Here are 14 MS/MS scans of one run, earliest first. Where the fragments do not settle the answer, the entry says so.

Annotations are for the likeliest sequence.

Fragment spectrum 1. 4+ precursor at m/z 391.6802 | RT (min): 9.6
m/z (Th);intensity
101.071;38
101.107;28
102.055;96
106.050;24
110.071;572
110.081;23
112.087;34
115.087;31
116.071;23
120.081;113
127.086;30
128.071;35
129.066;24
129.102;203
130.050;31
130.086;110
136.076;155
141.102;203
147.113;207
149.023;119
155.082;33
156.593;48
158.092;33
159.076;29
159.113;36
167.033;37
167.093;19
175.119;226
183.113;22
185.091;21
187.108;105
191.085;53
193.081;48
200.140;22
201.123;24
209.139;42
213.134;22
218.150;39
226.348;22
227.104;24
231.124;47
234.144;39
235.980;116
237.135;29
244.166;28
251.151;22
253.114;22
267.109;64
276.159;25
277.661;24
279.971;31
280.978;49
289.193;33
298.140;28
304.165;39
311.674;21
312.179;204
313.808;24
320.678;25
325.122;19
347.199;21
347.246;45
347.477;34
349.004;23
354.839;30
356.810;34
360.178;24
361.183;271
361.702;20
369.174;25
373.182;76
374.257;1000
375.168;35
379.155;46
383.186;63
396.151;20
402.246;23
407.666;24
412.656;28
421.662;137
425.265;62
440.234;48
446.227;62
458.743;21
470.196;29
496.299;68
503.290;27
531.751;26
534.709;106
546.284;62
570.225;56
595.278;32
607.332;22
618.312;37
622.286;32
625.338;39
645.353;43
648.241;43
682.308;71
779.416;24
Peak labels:
| m/z | ion |
|---|---|
| 175.119 | y1 +R |
| 312.179 | y2 +H |
| 156.593 | y2^2 |
| 425.265 | y3 +L |
| 213.134 | y3^2 |
| 496.299 | y4 +A |
| 625.338 | y5 +E |
| 361.702 | y6^2 +P |
| 779.416 | y7 +G |
| 458.743 | y8^2 +H |
| 267.109 | b2 +HE |
| 396.151 | b3 +E |
| 648.241 | b5 +HD |
| 421.662 | b7^2 +HG |
| 470.196 | b8^2 +P |
| 534.709 | b9^2 +E |
| 356.810 | b9^3 |
| 570.225 | b10^2 +A |
| 158.092 | y1-17 |
| 607.332 | y5-18 |
| 304.165 | y5-18^2 |
| 412.656 | b7-18^2 |
| 298.140 | int PEA |
| 102.055 | imm E |
| 110.071 | imm H |
| 112.087 | imm R-17 |
Ranked matches:
  HEEHDHGPEALHR (confident)

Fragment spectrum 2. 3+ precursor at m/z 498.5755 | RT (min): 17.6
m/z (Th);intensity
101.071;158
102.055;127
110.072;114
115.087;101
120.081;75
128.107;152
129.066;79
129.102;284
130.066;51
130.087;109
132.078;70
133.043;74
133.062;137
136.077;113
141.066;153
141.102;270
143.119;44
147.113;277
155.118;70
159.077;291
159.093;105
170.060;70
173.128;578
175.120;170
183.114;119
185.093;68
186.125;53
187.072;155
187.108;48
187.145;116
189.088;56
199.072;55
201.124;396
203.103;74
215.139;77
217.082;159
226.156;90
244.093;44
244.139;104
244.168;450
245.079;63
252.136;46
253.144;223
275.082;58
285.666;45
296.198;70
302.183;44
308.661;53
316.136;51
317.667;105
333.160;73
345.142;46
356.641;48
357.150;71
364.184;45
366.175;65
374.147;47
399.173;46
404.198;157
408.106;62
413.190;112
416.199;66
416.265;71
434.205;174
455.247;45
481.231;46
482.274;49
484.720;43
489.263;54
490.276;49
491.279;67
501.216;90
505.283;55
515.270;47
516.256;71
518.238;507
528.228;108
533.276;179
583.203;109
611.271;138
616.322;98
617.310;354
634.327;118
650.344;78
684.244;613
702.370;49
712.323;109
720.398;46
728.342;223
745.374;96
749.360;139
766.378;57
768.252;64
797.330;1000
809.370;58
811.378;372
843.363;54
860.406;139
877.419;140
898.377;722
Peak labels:
| m/z | ion |
|---|---|
| 147.113 | y1 +K |
| 244.168 | y2 +P |
| 404.198 | y3 +C[+57.0215] |
| 518.238 | y4 +N |
| 617.310 | y5 +V |
| 745.374 | y6 +Q |
| 860.406 | y7 +D |
| 481.231 | y8^2 +T |
| 333.160 | b2 +K[+57.0215]M[+15.9949] |
| 434.205 | b3 +T |
| 533.276 | b4 +V |
| 634.327 | b5 +T |
| 317.667 | b5^2 |
| 749.360 | b6 +D |
| 877.419 | b7 +Q |
| 129.102 | y1-18 |
| 130.087 | y1-17 |
| 226.156 | y2-18 |
| 501.216 | y4-17 |
| 728.342 | y6-17 |
| 843.363 | y7-17 |
| 316.136 | b2-17 |
| 416.199 | b3-18 |
| 515.270 | b4-18 |
| 516.256 | b4-17 |
| 616.322 | b5-18 |
| 308.661 | b5-18^2 |
| 366.175 | b6-18^2 |
| 505.283 | a4 |
| 345.142 | int TDQ |
| 101.071 | imm Q |
| 133.043 | imm C(cam) |
Ranked matches:
  K[+57.0215]M[+15.9949]TVTDQVNC[+57.0215]PK (leaning)
  [+57.0215]-KM[+15.9949]TVTDQVNC[+57.0215]PK (doubtful)
The site of the modification is ambiguous.

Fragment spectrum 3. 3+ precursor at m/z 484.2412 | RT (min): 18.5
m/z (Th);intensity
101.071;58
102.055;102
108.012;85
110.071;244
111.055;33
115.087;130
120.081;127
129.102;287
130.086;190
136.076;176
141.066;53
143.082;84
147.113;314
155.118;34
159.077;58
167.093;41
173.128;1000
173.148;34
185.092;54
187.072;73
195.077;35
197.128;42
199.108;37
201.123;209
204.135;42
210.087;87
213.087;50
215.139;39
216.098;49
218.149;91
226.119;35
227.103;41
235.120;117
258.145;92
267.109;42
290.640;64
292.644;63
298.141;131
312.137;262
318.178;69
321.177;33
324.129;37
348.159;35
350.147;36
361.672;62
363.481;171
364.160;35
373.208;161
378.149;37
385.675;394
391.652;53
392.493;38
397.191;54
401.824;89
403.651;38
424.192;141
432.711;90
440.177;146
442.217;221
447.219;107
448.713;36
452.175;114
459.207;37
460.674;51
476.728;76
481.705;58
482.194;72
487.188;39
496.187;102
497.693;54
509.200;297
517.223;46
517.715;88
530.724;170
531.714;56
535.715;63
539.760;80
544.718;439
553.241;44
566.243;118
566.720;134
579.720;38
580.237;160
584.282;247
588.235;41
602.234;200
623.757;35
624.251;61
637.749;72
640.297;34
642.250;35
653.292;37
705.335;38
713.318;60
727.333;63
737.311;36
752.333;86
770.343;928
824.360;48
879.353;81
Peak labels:
| m/z | ion |
|---|---|
| 147.113 | y1 +K |
| 373.208 | y3 +PE |
| 312.137 | b4^2 |
| 361.672 | b5^2 +V |
| 397.191 | b6^2 +A |
| 432.711 | b7^2 +A |
| 539.760 | b9^2 +VD |
| 129.102 | y1-18 |
| 130.086 | y1-17 |
| 258.145 | y2-18 |
| 424.192 | b7-17^2 |
| 101.071 | imm Q |
| 102.055 | imm E |
| 110.071 | imm H |
| 136.076 | imm Y |
Ranked matches:
  HYQH[+57.0215]VAAVDPEK (doubtful)
  H[+57.0215]YQHVAAVDPEK (doubtful)
The site of the modification is ambiguous.

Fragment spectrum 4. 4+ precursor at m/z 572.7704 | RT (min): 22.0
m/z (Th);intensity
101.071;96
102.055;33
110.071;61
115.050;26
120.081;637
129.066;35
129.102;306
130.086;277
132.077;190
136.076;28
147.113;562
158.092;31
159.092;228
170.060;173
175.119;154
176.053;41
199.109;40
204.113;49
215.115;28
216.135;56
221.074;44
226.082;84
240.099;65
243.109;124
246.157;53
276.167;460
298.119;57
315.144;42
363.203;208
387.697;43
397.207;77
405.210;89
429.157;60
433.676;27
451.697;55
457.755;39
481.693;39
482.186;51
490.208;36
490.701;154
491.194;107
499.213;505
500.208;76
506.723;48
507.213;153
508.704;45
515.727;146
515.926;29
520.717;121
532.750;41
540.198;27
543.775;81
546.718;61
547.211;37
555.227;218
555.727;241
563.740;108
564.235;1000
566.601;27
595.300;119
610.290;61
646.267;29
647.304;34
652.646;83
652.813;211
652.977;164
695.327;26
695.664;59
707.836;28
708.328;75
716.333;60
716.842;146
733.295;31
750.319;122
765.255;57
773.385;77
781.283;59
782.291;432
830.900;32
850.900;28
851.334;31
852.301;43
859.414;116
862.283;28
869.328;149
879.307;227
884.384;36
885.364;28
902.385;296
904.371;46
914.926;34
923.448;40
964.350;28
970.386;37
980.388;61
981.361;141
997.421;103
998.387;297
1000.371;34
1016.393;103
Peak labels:
| m/z | ion |
|---|---|
| 175.119 | y1 +R |
| 246.157 | y2 +A |
| 387.697 | y6^2 |
| 595.300 | y9^2 +TK[+57.0215]E |
| 397.207 | y9^3 |
| 652.813 | y10^2 +D |
| 716.842 | y11^2 +Q |
| 773.385 | y12^2 +L |
| 515.926 | y12^3 |
| 830.900 | y13^2 +D |
| 859.414 | y14^2 +G |
| 923.448 | y15^2 +Q |
| 315.144 | b2 +WQ |
| 158.092 | y1-17 |
| 707.836 | y11-18^2 |
| 708.328 | y11-17^2 |
| 850.900 | y14-17^2 |
| 914.926 | y15-17^2 |
| 298.119 | b2-17 |
| 101.071 | imm Q |
| 102.055 | imm E |
| 159.092 | imm W |
Ranked matches:
  WQQQGDLQDTK[+57.0215]ENREEAR (doubtful)

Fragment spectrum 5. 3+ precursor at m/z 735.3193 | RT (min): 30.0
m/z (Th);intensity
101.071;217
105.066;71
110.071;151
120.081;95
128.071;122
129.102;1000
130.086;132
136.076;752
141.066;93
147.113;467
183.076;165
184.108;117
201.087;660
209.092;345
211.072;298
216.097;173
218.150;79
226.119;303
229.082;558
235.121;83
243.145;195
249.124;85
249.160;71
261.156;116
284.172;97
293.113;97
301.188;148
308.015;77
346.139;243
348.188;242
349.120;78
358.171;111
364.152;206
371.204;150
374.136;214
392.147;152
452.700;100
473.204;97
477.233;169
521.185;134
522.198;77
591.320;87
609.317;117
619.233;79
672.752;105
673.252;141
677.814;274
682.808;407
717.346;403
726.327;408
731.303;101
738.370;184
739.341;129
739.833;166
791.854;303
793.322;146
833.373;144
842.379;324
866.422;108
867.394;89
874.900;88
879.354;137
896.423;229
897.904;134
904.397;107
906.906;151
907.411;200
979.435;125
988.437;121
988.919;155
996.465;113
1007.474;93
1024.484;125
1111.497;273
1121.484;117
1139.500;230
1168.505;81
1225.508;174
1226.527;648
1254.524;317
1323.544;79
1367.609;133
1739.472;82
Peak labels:
| m/z | ion |
|---|---|
| 147.113 | y1 +K |
| 284.172 | y2 +H |
| 371.204 | y3 +S |
| 609.317 | y5 +TH |
| 896.423 | y8 +SAE |
| 1024.484 | y9 +Q |
| 1139.500 | y10 +D |
| 1254.524 | y11 +D |
| 1367.609 | y12 +L |
| 791.854 | y14^2 +SQ |
| 842.379 | y15^2 +T |
| 906.906 | y16^2 +E |
| 988.437 | y17^2 +Y |
| 229.082 | b2 +[+26.0157]-DS |
| 392.147 | b3 +Y |
| 521.185 | b4 +E |
| 129.102 | y1-18 |
| 130.086 | y1-17 |
| 1007.474 | y9-17 |
| 1121.484 | y10-18 |
| 739.341 | y13-18^2 |
| 739.833 | y13-17^2 |
| 833.373 | y15-18^2 |
| 897.904 | y16-18^2 |
| 979.435 | y17-18^2 |
| 211.072 | b2-18 |
| 374.136 | b3-18 |
| 201.087 | a2 |
| 364.152 | a3 |
| 216.097 | int SQ |
| 293.113 | int YE |
| 101.071 | imm Q |
| 110.071 | imm H |
| 136.076 | imm Y |
| 907.411 | y16^2 iso1 |
Ranked matches:
  [+26.0157]-DSYETSQLDDQSAETHSHK (fairly confident)

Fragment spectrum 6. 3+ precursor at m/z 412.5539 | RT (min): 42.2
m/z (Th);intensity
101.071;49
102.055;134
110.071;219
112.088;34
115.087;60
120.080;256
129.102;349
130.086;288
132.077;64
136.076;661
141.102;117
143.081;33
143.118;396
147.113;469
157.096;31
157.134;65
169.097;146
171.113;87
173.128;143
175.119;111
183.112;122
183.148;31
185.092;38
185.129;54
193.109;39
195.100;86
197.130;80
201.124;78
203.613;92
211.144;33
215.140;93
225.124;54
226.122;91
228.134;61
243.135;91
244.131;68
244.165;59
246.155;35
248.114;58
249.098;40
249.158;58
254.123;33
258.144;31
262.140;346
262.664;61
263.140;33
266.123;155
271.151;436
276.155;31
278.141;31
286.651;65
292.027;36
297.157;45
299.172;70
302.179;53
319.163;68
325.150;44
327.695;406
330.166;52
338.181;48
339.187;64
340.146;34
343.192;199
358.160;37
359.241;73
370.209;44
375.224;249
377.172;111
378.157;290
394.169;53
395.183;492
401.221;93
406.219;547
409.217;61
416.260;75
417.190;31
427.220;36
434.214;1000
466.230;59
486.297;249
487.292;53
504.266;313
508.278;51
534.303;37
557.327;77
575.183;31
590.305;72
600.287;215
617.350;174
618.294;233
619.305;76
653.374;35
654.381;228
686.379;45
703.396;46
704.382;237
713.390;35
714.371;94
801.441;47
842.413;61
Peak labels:
| m/z | ion |
|---|---|
| 147.113 | y1 +K |
| 262.140 | y2 +D |
| 375.224 | y3 +L |
| 504.266 | y4 +E |
| 617.350 | y5 +L |
| 704.382 | y6 +S |
| 801.441 | y7 +P |
| 401.221 | y7^2 |
| 271.151 | b2 +RN |
| 434.214 | b3 +Y |
| 618.294 | b5 +PS |
| 129.102 | y1-18 |
| 130.086 | y1-17 |
| 244.131 | y2-18 |
| 254.123 | b2-17 |
| 417.190 | b3-17 |
| 600.287 | b5-18 |
| 842.413 | b7-18 |
| 590.305 | a5 |
| 406.219 | precursor-18^3 |
| 157.096 | int PS-28 |
| 173.128 | int SL-28 |
| 183.112 | int SL-18 |
| 185.092 | int PS |
| 201.124 | int SL |
| 215.140 | int LE-28 |
| 225.124 | int LE-18 |
| 243.135 | int LE |
| 330.166 | int SLE |
| 358.160 | int ELD |
| 427.220 | int PSLE |
| 102.055 | imm E |
| 112.088 | imm R-17 |
| 136.076 | imm Y |
Ranked matches:
  RNYPSLELDK as its M+1 isotope (confident)

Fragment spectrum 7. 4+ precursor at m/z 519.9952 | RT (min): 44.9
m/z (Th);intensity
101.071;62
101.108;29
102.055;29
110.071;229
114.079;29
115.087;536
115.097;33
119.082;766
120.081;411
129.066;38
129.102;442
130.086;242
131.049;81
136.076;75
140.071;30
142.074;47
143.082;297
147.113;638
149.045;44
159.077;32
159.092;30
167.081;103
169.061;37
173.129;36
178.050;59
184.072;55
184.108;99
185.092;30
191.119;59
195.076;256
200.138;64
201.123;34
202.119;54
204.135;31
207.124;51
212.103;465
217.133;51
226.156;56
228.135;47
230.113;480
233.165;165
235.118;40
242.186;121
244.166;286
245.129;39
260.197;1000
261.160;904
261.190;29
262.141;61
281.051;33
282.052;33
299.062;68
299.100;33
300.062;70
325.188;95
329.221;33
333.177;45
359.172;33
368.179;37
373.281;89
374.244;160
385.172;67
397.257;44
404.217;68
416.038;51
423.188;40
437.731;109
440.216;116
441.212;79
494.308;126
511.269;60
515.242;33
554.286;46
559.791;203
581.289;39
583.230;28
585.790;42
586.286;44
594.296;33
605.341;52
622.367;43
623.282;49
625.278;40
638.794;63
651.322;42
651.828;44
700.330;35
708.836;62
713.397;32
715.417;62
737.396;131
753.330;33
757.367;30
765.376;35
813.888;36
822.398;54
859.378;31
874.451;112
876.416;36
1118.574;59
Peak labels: none
Ranked matches: no peptide assigned

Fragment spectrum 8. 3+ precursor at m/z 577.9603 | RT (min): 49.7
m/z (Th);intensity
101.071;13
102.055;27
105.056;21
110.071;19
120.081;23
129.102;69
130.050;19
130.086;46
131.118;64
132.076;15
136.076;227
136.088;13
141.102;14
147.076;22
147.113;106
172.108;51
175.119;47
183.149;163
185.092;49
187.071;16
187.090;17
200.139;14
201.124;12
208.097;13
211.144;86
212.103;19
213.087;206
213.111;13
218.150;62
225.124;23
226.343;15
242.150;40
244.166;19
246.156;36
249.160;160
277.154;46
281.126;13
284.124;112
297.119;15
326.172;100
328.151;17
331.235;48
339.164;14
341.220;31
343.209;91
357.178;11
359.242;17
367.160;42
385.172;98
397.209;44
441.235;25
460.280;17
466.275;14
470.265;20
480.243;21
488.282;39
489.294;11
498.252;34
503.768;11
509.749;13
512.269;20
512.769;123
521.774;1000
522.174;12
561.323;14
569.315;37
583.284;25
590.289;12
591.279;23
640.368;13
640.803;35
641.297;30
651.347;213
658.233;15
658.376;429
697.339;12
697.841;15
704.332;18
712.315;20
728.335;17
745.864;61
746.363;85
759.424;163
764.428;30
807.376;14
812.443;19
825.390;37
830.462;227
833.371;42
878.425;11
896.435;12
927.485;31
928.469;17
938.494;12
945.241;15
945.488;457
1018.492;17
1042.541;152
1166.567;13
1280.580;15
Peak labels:
| m/z | ion |
|---|---|
| 175.119 | y1 +R |
| 590.289 | y5 |
| 704.332 | y6 +N |
| 833.371 | y7 +E |
| 1018.492 | y8 +K[+57.0215] |
| 509.749 | y8^2 |
| 583.284 | y9^2 +F |
| 1280.580 | y10 +D |
| 640.803 | y10^2 |
| 697.339 | y11^2 +L |
| 745.864 | y12^2 +P |
| 242.150 | b2 +LQ |
| 225.124 | b2-17 |
| 101.071 | imm Q |
| 102.055 | imm E |
| 120.081 | imm F |
| 697.841 | y11^2 iso1 |
| 746.363 | y12^2 iso1 |
Ranked matches:
  LQPLDFK[+57.0215]ENAEQSR (tentative)

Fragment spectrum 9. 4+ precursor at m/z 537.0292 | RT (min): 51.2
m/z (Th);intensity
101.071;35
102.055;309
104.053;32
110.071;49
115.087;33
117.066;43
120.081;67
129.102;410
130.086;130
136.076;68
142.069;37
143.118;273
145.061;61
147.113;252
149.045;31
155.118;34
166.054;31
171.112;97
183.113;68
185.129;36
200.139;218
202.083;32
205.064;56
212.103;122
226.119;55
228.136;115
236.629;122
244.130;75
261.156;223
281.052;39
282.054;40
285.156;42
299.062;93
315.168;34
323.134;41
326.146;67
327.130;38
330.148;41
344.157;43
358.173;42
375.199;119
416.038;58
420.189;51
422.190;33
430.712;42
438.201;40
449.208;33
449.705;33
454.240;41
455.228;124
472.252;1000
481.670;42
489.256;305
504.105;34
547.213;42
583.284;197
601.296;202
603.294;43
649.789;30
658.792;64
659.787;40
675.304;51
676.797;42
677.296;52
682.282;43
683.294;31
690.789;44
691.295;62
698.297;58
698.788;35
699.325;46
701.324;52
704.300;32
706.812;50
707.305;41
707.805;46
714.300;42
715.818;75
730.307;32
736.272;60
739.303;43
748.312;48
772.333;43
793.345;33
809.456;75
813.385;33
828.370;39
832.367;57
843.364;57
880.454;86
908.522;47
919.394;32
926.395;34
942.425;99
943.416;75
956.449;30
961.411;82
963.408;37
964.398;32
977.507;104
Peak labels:
| m/z | ion |
|---|---|
| 147.113 | y1 +K |
| 880.454 | y8 |
| 977.507 | y9 +P |
| 489.256 | y9^2 |
| 171.112 | b2 +VA |
| 285.156 | b3 +N |
| 813.385 | b7 |
| 942.425 | b8 +E |
| 129.102 | y1-18 |
| 130.086 | y1-17 |
| 143.118 | a2 |
| 102.055 | imm E |
| 110.071 | imm H |
Ranked matches:
  VANREENEILPPDHLN[+0.9840]GVK (leaning)

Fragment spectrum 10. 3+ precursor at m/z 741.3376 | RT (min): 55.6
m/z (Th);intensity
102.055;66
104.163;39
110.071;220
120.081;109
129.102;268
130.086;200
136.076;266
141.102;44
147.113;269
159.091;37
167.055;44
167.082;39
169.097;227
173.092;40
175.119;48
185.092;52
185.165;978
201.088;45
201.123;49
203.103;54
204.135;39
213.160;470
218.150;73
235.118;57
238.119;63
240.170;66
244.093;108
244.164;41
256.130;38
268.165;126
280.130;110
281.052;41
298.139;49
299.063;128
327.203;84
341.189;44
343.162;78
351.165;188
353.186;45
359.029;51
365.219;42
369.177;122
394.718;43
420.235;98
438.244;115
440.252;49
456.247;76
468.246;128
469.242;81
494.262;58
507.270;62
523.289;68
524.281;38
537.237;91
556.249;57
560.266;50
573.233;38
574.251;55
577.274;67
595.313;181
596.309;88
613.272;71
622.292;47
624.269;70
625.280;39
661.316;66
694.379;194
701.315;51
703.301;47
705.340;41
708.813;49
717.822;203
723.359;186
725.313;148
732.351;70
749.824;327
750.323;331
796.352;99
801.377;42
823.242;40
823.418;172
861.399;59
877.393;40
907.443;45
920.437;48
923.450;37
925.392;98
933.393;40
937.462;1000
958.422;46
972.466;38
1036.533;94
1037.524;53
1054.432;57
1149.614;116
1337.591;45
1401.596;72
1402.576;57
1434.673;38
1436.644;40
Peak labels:
| m/z | ion |
|---|---|
| 147.113 | y1 +K |
| 351.165 | y3 +GM[+15.9949] |
| 537.237 | y5 +GE |
| 624.269 | y6 +S |
| 725.313 | y7 +T |
| 796.352 | y8 +A |
| 925.392 | y9 +E |
| 1054.432 | y10 +E |
| 1401.596 | y13 +PSY |
| 749.824 | y14^2 +P |
| 877.393 | y17^2 +PSA |
| 201.088 | b2 +EA |
| 298.139 | b3 +P |
| 369.177 | b4 +A |
| 468.246 | b5 +V |
| 723.359 | b8 +PSA |
| 129.102 | y1-18 |
| 130.086 | y1-17 |
| 560.266 | y6-64 |
| 661.316 | y7-64 |
| 732.351 | y8-64 |
| 861.399 | y9-64 |
| 1337.591 | y13-64 |
| 717.822 | y14-64^2 |
| 280.130 | b3-18 |
| 102.055 | a1 |
| 173.092 | a2 |
| 440.252 | a5 |
| 238.119 | int PSA-18 |
| 244.093 | int GEG |
| 256.130 | int PSA |
| 268.165 | int PAV |
| 365.219 | int PAVP |
| 523.289 | int PAVPSA |
| 574.251 | int PPSYE |
| 136.076 | imm Y |
| 750.323 | y14^2 iso1 |
Ranked matches:
  EAPAVPSAPPSYEEATSGEGM[+15.9949]K as its M+1 isotope (confident)

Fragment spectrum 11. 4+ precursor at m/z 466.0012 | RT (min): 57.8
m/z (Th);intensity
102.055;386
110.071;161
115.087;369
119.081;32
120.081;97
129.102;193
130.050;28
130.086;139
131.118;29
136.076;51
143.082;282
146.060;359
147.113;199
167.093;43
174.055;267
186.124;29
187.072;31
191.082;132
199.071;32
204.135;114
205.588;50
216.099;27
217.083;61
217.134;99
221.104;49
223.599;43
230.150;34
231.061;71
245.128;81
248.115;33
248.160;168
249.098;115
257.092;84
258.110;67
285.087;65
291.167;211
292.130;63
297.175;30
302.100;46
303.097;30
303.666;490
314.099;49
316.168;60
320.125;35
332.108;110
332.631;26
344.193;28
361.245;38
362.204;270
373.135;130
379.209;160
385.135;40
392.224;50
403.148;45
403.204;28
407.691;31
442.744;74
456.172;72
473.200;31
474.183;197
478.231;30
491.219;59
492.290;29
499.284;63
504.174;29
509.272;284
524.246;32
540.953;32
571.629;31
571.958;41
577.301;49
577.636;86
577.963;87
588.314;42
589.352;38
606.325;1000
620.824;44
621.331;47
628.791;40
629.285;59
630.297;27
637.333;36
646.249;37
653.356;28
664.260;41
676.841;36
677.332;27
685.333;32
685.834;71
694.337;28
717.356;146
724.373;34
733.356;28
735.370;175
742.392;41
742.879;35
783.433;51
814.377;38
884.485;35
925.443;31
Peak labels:
| m/z | ion |
|---|---|
| 147.113 | y1 +K |
| 248.160 | y2 +T |
| 361.245 | y3 +I |
| 589.352 | y5 +DI |
| 783.433 | y6 +H[+57.0215] |
| 392.224 | y6^2 |
| 884.485 | y7 +T |
| 442.744 | y7^2 |
| 499.284 | y8^2 +L |
| 620.824 | y10^2 +NE |
| 379.209 | b3 +LQH |
| 492.290 | b4 +L |
| 621.331 | b5 +E |
| 735.370 | b6 +N |
| 694.337 | b11^2 |
| 129.102 | y1-18 |
| 130.086 | y1-17 |
| 230.150 | y2-18 |
| 676.841 | y11-17^2 |
| 717.356 | b6-18 |
| 685.333 | b11-18^2 |
| 102.055 | imm E |
| 110.071 | imm H |
Ranked matches:
  LQHLENELTH[+57.0215]DIITK (fairly confident)

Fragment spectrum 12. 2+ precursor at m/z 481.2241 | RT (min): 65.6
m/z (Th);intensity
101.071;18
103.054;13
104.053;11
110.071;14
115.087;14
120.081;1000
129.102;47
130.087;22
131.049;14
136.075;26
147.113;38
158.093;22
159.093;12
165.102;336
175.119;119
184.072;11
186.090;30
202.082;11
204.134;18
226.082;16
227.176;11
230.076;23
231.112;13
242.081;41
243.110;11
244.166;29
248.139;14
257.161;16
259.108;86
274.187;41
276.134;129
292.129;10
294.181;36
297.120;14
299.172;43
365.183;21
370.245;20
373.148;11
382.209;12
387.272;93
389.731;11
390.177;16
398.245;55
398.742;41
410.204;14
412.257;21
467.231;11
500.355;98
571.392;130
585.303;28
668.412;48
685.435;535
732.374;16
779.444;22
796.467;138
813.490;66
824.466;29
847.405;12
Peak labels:
| m/z | ion |
|---|---|
| 147.113 | y1 +K |
| 294.181 | y2 +F |
| 585.303 | y4 +TW[+3.9949] |
| 732.374 | y5 +F |
| 847.405 | y6 +D |
| 230.076 | b2 +ND |
| 129.102 | y1-18 |
| 130.087 | y1-17 |
| 467.231 | y3-17 |
| 202.082 | a2 |
| 120.081 | imm F |
| 159.093 | imm W |
Ranked matches:
  NDFTW[+3.9949]FK (leaning)

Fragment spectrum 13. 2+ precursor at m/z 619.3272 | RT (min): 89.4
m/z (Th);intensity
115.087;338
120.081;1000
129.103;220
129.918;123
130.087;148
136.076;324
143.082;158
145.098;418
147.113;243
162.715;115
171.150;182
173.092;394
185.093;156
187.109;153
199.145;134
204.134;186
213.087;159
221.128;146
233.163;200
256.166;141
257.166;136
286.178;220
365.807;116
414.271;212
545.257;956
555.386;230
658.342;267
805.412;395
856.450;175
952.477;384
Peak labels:
| m/z | ion |
|---|---|
| 147.113 | y1 +K |
| 204.134 | y2 +G |
| 545.257 | y5 +PDE |
| 658.342 | y6 +L |
| 805.412 | y7 +F |
| 952.477 | y8 +F |
| 173.092 | b2 +TA |
| 286.178 | b3 +I |
| 129.103 | y1-18 |
| 130.087 | y1-17 |
| 187.109 | y2-17 |
| 145.098 | a2 |
| 185.093 | int PD-28 |
| 213.087 | int PD |
| 120.081 | imm F |
Ranked matches:
  TAIFFLPDEGK (confident)

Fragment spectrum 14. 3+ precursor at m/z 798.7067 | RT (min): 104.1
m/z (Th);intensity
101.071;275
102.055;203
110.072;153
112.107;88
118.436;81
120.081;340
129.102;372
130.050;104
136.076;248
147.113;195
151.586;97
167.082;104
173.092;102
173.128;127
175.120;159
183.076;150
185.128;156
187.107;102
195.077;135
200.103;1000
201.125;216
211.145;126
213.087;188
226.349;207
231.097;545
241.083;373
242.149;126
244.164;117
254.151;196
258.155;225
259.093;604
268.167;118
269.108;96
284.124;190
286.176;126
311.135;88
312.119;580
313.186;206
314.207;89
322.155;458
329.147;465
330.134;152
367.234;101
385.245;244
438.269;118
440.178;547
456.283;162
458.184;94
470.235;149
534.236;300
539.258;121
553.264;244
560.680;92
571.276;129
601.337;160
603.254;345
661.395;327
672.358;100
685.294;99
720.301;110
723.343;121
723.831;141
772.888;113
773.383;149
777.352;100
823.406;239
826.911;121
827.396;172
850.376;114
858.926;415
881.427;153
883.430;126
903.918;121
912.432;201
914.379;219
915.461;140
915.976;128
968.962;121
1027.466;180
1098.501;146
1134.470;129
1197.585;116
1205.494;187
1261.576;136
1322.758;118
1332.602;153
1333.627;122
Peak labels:
| m/z | ion |
|---|---|
| 175.120 | y1 +R |
| 322.155 | y2 +M[+15.9949] |
| 534.236 | y4 +PD |
| 1134.470 | y9 |
| 1205.494 | y10 +A |
| 603.254 | y10^2 |
| 720.301 | y12^2 +AY |
| 912.432 | y16^2 |
| 968.962 | y17^2 +L |
| 259.093 | b2 +EE |
| 330.134 | b3 +A |
| 458.184 | b4 +Q |
| 571.276 | b5 +L |
| 258.155 | y2-64 |
| 470.235 | y4-64 |
| 903.918 | y16-17^2 |
| 241.083 | b2-18 |
| 312.119 | b3-18 |
| 440.178 | b4-18 |
| 553.264 | b5-18 |
| 102.055 | a1 |
| 231.097 | a2 |
| 268.167 | int LAT-18 |
| 286.176 | int LAT |
| 311.135 | int EAQ-18 |
| 313.186 | int AQL |
| 314.207 | int TVL |
| 329.147 | int EAQ |
| 385.245 | int LATV |
| 101.071 | imm Q |
| 110.072 | imm H |
| 136.076 | imm Y |
Ranked matches:
  EEAQLATVLAYALSSH[+15.9949]C[+57.0215]PDM[+15.9949]R (tentative)
  EEAQLATVLAYALSSHC[+57.0215]P[+15.9949]DM[+15.9949]R (doubtful)
The site of the modification is ambiguous.

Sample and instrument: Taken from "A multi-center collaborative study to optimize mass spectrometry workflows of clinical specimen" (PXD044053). Organism: Homo sapiens. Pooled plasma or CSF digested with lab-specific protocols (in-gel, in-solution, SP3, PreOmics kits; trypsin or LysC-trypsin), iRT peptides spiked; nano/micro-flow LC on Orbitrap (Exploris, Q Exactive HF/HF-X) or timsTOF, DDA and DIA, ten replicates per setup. Cleaved with trypsin. Ions fragmented via HCD.